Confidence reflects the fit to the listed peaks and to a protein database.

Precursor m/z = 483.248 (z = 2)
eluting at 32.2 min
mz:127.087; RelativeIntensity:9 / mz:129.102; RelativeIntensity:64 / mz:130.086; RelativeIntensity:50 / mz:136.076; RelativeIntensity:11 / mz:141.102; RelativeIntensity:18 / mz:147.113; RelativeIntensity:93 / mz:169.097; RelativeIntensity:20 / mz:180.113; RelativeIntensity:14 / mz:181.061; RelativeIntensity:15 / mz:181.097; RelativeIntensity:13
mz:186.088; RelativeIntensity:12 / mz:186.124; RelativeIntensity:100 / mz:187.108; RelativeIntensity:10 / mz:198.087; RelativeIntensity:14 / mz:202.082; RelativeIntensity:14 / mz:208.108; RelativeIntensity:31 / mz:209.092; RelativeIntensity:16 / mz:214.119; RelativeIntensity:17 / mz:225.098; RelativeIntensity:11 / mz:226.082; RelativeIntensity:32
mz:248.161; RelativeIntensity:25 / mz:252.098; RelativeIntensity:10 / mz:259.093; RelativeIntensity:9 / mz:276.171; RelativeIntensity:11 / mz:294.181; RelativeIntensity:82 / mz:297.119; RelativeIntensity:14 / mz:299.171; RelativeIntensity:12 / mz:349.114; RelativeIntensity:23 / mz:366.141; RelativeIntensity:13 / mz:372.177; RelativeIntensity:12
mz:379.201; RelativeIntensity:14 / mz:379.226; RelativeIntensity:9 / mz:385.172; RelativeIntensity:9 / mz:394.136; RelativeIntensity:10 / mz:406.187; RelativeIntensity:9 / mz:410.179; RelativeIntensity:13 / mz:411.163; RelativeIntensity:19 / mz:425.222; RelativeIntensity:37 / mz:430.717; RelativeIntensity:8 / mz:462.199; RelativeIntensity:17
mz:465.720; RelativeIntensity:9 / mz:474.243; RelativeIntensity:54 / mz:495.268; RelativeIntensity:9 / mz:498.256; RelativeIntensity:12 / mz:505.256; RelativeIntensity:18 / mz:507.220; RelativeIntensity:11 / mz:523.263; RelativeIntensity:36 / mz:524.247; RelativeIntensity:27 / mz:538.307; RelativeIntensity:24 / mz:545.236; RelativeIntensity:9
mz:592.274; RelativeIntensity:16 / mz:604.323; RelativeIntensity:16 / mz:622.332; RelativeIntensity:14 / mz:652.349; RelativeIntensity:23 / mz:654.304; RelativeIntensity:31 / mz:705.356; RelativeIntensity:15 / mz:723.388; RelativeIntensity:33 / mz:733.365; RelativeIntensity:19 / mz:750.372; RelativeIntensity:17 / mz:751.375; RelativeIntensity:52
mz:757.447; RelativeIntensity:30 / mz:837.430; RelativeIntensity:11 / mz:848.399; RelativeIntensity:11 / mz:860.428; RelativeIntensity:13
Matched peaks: 129.102 -> y1-18; 130.086 -> y1-17; 147.113 -> y1; 186.088 -> int. NA; 225.098 -> b2-18; 226.082 -> b2-17; 276.171 -> y2-18; 294.181 -> y2; 297.119 -> b3-17; 299.171 -> int. ANL; 410.179 -> b4-18; 411.163 -> b4-17; 425.222 -> y3; 474.243 -> p-18^2; 523.263 -> b5-18; 524.247 -> b5-17; 538.307 -> y4; 652.349 -> y5; 654.304 -> b6-18; 723.388 -> y6; 837.430 -> y7
Suggested sequence: QNANLMFK
Estimated probability: 99%
Also possible: nothing close
Mods: none
Formula: C42H68N12O12S
Bond coverage: 7 of 7
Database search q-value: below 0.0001
Protein's organism: Sulfurospirillum multivorans
Measured neutral mass: 964.481 Da
Order taken from the database: none

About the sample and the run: Organisms in this study: Sulfurospirillum multivorans and Sulfurospirillum cavolei NBRC 109482. Sample conditions: material: cells; extract: crude extract, short SDS gel cleanup. Digestion enzyme: trypsin. Instrument: Orbitrap Fusion; fragmentation: HCD.